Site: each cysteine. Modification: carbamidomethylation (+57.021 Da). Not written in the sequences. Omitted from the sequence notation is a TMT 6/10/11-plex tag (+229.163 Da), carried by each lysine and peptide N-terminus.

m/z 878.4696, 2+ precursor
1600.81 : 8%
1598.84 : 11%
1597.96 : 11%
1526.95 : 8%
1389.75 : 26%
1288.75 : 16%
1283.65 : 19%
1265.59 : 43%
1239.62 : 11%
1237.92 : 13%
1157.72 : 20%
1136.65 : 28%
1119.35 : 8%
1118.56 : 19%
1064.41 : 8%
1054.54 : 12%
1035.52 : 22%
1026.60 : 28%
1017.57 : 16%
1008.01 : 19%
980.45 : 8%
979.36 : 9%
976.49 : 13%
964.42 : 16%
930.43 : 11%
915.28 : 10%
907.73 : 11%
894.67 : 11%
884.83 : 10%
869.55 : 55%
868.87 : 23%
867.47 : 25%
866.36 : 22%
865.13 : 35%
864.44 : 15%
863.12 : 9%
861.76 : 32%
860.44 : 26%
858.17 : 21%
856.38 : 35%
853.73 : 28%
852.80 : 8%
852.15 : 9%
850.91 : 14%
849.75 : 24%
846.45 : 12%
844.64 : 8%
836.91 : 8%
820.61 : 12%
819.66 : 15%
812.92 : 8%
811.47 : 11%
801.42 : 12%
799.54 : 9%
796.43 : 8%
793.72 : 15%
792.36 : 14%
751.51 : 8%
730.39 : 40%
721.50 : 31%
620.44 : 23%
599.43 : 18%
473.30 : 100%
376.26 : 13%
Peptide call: HTMMFSATFPK, 0.99
Calculated mass: 1754.9254 Da
Share of listed intensity explained: 45%
Backbone bonds with an ion: 9 of 10
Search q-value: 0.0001
Stretches of unproven order: F5-S6
Peak labels: 376.26 (y1), 473.30 (y2), 599.43 (b3), 620.44 (y3), 721.50 (y4), 730.39 (b4), 869.55 (p-H2O 2+), 964.42 (b6), 1017.57 (b7-H2O), 1026.60 (y7), 1035.52 (b7), 1118.56 (b8-H2O), 1136.65 (b8), 1157.72 (y8), 1265.59 (b9-H2O), 1283.65 (b9), 1288.75 (y9), 1389.75 (y10)

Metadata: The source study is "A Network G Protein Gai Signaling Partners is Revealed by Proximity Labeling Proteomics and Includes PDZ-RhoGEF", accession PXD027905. Species sampled: Homo sapiens. Proteins were subjected to digestion with trypsin. Instrument used: Orbitrap Fusion. Fragmentation used: CID. Fragment m/z values are accurate only to about 0.5.